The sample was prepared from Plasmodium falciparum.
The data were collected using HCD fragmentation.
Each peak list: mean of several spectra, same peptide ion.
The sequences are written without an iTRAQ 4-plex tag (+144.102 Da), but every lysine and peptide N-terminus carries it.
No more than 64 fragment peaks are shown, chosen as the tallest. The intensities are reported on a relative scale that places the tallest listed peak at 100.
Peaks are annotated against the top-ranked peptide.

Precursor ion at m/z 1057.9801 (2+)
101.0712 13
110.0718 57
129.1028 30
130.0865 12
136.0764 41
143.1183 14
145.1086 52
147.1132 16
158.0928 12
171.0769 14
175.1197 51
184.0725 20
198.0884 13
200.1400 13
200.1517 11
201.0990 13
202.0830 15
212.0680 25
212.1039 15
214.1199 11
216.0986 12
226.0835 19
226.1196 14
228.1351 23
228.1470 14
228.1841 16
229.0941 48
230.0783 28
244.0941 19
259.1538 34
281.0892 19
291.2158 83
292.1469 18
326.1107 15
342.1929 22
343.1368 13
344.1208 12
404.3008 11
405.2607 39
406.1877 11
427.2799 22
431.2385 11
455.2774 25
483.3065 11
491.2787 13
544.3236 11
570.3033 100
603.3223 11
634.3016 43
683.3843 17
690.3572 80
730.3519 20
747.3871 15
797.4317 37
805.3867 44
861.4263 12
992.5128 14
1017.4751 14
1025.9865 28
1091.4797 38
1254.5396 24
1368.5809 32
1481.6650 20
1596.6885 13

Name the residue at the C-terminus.
R (arginine).

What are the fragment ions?
136.0764 = Y immonium; 145.1086 = intact tag; 158.0928 = y1-NH3; 175.1197 = y1; 292.1469 = b1; 342.1929 = b2-CH4SO; 406.1877 = b2; 455.2774 = b3-CH4SO; 491.2787 = a3; 570.3033 = b4-CH4SO; 603.3223 = y5; 634.3016 = b4; 683.3843 = b5-CH4SO; 690.3572 = y6; 730.3519 = b5-NH3; 747.3871 = b5; 797.4317 = b6-CH4SO; 805.3867 = y7; 861.4263 = b6; 1025.9865 = p-CH4SO 2+; 1091.4797 = y10; 1254.5396 = y11; 1368.5809 = y12; 1481.6650 = y13; 1596.6885 = y14

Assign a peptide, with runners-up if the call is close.
M(ox)NLDLNYGNDDSLNNSR - 0.99

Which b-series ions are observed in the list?
b1, b2, b4, b5 and b6.